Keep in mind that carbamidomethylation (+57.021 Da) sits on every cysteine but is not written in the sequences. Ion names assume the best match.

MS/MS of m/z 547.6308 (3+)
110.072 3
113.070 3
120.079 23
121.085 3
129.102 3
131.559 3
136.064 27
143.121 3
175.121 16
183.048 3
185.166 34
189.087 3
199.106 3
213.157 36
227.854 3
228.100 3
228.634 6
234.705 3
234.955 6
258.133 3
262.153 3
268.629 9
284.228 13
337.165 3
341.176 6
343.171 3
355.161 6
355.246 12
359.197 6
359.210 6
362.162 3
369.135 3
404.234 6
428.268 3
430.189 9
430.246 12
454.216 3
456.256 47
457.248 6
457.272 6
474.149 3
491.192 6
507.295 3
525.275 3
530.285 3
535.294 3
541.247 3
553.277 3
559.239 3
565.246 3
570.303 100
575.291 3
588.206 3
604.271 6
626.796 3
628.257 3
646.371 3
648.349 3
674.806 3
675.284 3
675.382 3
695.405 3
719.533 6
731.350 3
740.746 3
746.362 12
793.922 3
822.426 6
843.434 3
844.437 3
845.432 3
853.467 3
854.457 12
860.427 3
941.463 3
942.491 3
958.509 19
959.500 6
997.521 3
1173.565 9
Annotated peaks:
ion	m/z
Imm-F	120.079
Imm-F 13C	121.085
y1+	175.121
a2+	185.166
b2+	213.157
y4++	228.634
y2+	262.153
y3+	359.210
y4+	456.256
y5-NH3+	553.277
y5+	570.303
y8+	854.457
b10-NH3+	941.463
b10+	958.509
b10+ 13C	959.500
y11+	1173.565
Candidate sequences:
  VIAALGFDNGINPPSR (0.99)
Mods: none | Precursor neutral mass: 1639.871 Da

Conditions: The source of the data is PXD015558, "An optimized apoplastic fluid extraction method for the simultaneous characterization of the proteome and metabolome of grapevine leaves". The sample was sourced from Vitis vinifera. The sample: material: leaf apoplastic fluid; extract: apoplastic proteins, methanol/ammonium acetate precipitated, in-gel trypsin digest. Proteolysis was carried out with trypsin. The mass spectrometer used for acquisition was TripleTOF 6600.